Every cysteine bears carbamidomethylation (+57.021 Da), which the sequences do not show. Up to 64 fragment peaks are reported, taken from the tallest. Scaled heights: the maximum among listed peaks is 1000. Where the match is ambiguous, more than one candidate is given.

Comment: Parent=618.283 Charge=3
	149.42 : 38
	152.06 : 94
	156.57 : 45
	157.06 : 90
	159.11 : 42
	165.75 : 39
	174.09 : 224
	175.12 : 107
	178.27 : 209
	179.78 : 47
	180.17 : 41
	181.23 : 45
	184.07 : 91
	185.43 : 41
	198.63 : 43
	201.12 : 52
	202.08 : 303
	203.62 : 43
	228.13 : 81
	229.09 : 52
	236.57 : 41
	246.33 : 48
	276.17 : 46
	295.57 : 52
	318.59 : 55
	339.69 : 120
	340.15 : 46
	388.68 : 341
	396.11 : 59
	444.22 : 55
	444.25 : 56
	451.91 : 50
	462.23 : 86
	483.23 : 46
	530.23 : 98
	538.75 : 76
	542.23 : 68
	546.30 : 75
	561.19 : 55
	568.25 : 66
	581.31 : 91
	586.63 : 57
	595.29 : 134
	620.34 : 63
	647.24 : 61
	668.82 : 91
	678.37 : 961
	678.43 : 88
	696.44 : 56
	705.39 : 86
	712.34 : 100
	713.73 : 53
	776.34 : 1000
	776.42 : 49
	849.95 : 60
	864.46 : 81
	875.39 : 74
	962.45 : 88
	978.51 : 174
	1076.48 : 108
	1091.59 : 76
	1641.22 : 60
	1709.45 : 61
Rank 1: NSNNSFLNSVPHS[Phospho]VTR
Probability: 90%
Not ruled out: NSNNSFLNSVPHSVT[Phospho]R 5%
Formula: C74H118N25O29P; Calculated mass: 1851.8265 Da; Matched intensity: 70%; Bonds covered: 11 of 15
Ion assignments (first sequence): a2 = 174.09 | y1 = 175.12 | b2-H2O = 184.07 | int. VT = 201.12 | b2 = 202.08 | int. LN = 228.13 | int. NN = 229.09 | y2 = 276.17 | y6-H3PO4++ = 339.69 | y5++ = 340.15 | y6++ = 388.68 | y4-H3PO4 = 444.25 | int. NSFL = 462.23 | y9-NH3++ = 530.23 | y9++ = 538.75 | y4 = 542.23 | y10-H3PO4++ = 546.30 | y5-H3PO4 = 581.31 | y10++ = 595.29 | b6-NH3 = 647.24 | y11++ = 668.82 | y6-H3PO4 = 678.37 | y12++ = 712.34 | y6 = 776.34 | y8-H3PO4 = 864.46 | y8 = 962.45 | y9-H3PO4 = 978.51 | y9 = 1076.48 | y10-H3PO4 = 1091.59

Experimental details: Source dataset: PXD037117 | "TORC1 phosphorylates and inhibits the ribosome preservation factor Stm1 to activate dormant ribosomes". Species listed for the study: Saccharomyces cerevisiae and Homo sapiens. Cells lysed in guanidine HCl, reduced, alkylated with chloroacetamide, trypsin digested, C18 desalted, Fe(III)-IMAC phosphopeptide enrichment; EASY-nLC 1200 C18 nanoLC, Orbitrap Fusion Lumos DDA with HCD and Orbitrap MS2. Recorded for this sample: extract: phosphopeptides (Fe(III)-IMAC enrichment). Recorded on Orbitrap Fusion Lumos.